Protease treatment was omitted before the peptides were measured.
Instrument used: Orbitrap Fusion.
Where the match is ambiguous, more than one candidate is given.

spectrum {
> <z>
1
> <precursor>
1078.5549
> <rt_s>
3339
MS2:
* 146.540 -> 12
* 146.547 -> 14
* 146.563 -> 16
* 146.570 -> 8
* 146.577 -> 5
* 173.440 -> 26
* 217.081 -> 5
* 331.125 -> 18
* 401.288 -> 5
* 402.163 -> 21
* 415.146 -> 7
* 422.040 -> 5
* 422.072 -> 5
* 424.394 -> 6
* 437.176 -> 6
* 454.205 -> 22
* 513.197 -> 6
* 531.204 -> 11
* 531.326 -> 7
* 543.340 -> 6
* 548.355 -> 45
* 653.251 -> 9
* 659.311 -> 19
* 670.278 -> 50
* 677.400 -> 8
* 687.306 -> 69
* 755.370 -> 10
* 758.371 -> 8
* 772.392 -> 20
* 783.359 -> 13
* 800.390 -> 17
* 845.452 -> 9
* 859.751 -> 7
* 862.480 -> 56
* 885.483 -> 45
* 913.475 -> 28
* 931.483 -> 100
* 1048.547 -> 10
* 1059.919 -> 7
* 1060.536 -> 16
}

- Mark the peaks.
  217.081: b2
331.125: b3
402.163: b4
513.197: b5-H2O
531.204: b5
531.326: y4-NH3
548.355: y4
659.311: a6
670.278: b6-NH3
677.400: y5
687.306: b6
772.392: a7
783.359: b7-NH3
800.390: b7
845.452: y7-NH3
862.480: y7
885.483: a8
913.475: b8
1060.536: precursor-H2O

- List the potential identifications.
  SENAERILF - 99%

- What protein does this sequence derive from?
  Inositol 1,4,5-trisphosphate-gated calcium channel ITPR2 (ITPR2, Q14571), residues 2058 to 2066.

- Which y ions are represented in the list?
  y4, y5 and y7.